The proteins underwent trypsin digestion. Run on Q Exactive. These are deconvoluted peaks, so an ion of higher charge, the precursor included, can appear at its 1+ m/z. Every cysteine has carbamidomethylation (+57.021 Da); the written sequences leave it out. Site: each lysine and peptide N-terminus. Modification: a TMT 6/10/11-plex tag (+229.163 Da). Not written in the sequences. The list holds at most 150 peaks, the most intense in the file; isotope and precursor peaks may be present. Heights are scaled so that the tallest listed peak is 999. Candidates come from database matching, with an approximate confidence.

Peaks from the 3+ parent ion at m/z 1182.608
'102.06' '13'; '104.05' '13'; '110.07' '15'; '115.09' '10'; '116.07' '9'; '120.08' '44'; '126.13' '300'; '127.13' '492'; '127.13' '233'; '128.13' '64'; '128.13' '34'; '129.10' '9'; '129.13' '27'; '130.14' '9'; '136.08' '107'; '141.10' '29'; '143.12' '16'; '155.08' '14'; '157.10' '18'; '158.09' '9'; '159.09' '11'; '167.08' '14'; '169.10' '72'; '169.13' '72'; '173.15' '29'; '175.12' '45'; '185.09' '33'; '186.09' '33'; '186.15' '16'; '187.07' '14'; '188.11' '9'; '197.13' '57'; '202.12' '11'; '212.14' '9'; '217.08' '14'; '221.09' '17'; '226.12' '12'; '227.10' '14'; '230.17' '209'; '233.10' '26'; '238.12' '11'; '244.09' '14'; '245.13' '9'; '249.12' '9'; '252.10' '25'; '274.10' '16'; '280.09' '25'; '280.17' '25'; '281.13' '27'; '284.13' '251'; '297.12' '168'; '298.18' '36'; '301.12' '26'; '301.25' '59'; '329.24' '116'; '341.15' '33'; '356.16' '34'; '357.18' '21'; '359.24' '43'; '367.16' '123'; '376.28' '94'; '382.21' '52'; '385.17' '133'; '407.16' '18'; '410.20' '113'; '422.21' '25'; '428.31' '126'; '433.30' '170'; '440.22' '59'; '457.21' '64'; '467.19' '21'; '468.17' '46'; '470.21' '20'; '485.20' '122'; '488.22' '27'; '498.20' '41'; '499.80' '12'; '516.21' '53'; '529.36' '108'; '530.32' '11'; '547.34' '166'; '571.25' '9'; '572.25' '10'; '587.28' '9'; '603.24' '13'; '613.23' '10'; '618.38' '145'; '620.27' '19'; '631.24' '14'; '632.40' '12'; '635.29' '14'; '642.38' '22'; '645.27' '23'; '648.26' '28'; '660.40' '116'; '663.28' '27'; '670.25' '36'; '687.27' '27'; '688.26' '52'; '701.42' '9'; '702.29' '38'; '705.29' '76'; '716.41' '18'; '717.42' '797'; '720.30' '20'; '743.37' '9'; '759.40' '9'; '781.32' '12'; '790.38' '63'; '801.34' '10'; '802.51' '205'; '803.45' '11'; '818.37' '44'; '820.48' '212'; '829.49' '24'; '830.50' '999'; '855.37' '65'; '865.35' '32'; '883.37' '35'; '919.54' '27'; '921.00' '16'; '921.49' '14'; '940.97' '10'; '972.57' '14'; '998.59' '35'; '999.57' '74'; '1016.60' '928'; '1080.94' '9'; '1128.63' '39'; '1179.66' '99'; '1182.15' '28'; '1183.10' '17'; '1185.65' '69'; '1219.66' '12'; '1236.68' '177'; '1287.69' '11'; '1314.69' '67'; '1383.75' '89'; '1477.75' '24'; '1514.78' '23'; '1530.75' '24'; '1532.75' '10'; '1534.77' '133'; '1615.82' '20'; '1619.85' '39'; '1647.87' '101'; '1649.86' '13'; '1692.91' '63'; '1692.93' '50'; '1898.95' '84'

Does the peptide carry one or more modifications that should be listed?
No, none.

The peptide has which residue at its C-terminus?
Lysine [K].

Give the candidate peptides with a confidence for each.
VVTMGIPSNGEYGIPADTMFGYPVTTANGK
Conf.: 99%

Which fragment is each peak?
102.06  immonium E
104.05  immonium M
120.08  immonium F
126.13  tag reporter
127.13  tag reporter
127.13  tag reporter
128.13  tag reporter
128.13  tag reporter
129.13  tag reporter
130.14  tag reporter
136.08  immonium Y
141.10  internal PA-CO
157.10  internal PS-CO
158.09  internal AN-CO
167.08  internal PS-H2O
169.10  internal PA
169.13  internal PV-CO
185.09  internal PS
186.09  internal AN
187.07  internal GE
197.13  internal PV
217.08  internal DT
221.09  internal YG
230.17  intact tag
233.10  internal TM
280.17  internal IPS-H2O
284.13  internal PAD
298.18  internal IPS
301.12  internal NGE
301.25  a1
329.24  b1
356.16  internal PSNG
376.28  y1
385.17  internal PADT
407.16  internal GEYG
428.31  b2
433.30  y2
485.20  internal PSNGE
499.80  y8-H2O++
516.21  internal PADTM
529.36  b3
530.32  y3-NH3
547.34  y3
618.38  y4
632.40  a4
642.38  b4-H2O
648.26  internal PSNGEY
660.40  b4
663.28  internal PADTMF
701.42  y5-H2O
717.42  b5
802.51  a6
803.45  y6-NH3
820.48  y6
830.50  b6
919.54  y7
940.97  y16-H2O++
998.59  y8-H2O
999.57  y8-NH3
1016.60  y8
1128.63  b9
1179.66  y9
1185.65  b10
1219.66  y10-NH3
1236.68  y10
1314.69  b11
1383.75  y11
1477.75  b12
1514.78  y12
1534.77  b13
1615.82  y13
1647.87  b14
1898.95  y16

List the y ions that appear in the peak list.
y1, y2, y3, y4, y6, y7, y8, y9, y10, y11, y12, y13 and y16.